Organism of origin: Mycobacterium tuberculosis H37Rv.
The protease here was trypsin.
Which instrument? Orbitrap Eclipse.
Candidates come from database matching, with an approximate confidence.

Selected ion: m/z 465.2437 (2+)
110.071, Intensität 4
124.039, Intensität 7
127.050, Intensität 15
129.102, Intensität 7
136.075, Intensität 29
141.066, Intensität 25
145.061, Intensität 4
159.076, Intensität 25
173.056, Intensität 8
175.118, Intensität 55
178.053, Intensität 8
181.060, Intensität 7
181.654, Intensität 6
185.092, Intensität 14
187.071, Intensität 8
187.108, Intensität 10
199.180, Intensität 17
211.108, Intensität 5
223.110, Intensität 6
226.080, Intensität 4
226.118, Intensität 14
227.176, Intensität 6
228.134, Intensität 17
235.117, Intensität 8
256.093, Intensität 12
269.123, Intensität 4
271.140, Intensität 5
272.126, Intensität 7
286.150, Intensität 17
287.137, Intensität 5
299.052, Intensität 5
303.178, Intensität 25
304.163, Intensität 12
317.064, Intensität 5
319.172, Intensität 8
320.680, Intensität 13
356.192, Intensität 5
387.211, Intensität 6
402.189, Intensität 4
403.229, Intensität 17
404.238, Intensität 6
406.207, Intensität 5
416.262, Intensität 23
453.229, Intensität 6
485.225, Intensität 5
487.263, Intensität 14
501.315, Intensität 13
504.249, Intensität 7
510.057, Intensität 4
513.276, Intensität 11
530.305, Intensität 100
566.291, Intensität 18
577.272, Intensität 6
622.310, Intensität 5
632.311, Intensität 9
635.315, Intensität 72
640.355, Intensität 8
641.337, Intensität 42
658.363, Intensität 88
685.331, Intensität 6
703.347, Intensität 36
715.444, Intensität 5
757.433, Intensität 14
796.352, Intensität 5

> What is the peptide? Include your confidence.
GDVQNIQR, 0.99

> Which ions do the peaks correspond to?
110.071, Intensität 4 [n/a]
124.039, Intensität 7 [n/a]
127.050, Intensität 15 [n/a]
129.102, Intensität 7 [n/a]
136.075, Intensität 29 [n/a]
141.066, Intensität 25 [n/a]
145.061, Intensität 4 [a2]
159.076, Intensität 25 [n/a]
173.056, Intensität 8 [b2]
175.118, Intensität 55 [y1]
178.053, Intensität 8 [n/a]
181.060, Intensität 7 [n/a]
181.654, Intensität 6 [n/a]
185.092, Intensität 14 [n/a]
187.071, Intensität 8 [n/a]
187.108, Intensität 10 [n/a]
199.180, Intensität 17 [n/a]
211.108, Intensität 5 [n/a]
223.110, Intensität 6 [n/a]
226.080, Intensität 4 [n/a]
226.118, Intensität 14 [n/a]
227.176, Intensität 6 [n/a]
228.134, Intensität 17 [int. VQ]
235.117, Intensität 8 [n/a]
256.093, Intensität 12 [n/a]
269.123, Intensität 4 [n/a]
271.140, Intensität 5 [n/a]
272.126, Intensität 7 [b3]
286.150, Intensität 17 [y2-NH3]
287.137, Intensität 5 [n/a]
299.052, Intensität 5 [n/a]
303.178, Intensität 25 [y2]
304.163, Intensität 12 [n/a]
317.064, Intensität 5 [n/a]
319.172, Intensität 8 [n/a]
320.680, Intensität 13 [n/a]
356.192, Intensität 5 [int. QNI]
387.211, Intensität 6 [n/a]
402.189, Intensität 4 [n/a]
403.229, Intensität 17 [n/a]
404.238, Intensität 6 [n/a]
406.207, Intensität 5 [n/a]
416.262, Intensität 23 [y3]
453.229, Intensität 6 [n/a]
485.225, Intensität 5 [n/a]
487.263, Intensität 14 [n/a]
501.315, Intensität 13 [n/a]
504.249, Intensität 7 [n/a]
510.057, Intensität 4 [n/a]
513.276, Intensität 11 [y4-NH3]
530.305, Intensität 100 [y4]
566.291, Intensität 18 [n/a]
577.272, Intensität 6 [n/a]
622.310, Intensität 5 [n/a]
632.311, Intensität 9 [n/a]
635.315, Intensität 72 [n/a]
640.355, Intensität 8 [n/a]
641.337, Intensität 42 [y5-NH3]
658.363, Intensität 88 [y5]
685.331, Intensität 6 [n/a]
703.347, Intensität 36 [n/a]
715.444, Intensität 5 [n/a]
757.433, Intensität 14 [y6]
796.352, Intensität 5 [n/a]

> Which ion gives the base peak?
The peak at m/z 530.305 is the ion y4, which here means the last 4 residues (NIQR), charge 1+.

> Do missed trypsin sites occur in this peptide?
Missed sites: 0.

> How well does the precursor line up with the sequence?
The theoretical m/z is 465.2436, which gives an error of +0.2 ppm.

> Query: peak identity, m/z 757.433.
mz=757.433; ion=y6; description=the last 6 residues (VQNIQR), charge 1+